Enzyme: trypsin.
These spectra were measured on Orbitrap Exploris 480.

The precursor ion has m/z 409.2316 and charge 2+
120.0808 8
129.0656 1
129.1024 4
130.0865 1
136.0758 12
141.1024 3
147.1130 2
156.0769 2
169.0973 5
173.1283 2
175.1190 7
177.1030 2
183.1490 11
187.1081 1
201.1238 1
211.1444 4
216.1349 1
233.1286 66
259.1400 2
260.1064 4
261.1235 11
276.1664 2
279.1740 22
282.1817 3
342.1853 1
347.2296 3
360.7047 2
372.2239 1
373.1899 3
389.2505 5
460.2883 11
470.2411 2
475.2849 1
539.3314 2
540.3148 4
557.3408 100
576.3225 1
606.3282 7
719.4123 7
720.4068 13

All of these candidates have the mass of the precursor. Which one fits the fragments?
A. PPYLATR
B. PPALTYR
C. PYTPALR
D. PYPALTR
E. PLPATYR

D, peptide PYPALTR.

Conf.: 99%
Identified fragments: y5 (557.3408), a2 (233.1286), y5^2 (279.1740), y6 (720.4068), Imm-Y (136.0758), b2 (261.1235), y4 (460.2883), y1 (175.1190), y3 (389.2505), internal PA (169.0973), y5-NH3 (540.3148), internal PA-CO (141.1024), internal PAL (282.1817), y2 (276.1664), y2-NH3 (259.1400), y5-H2O (539.3314), y6^2 (360.7047), y3-NH3 (372.2239)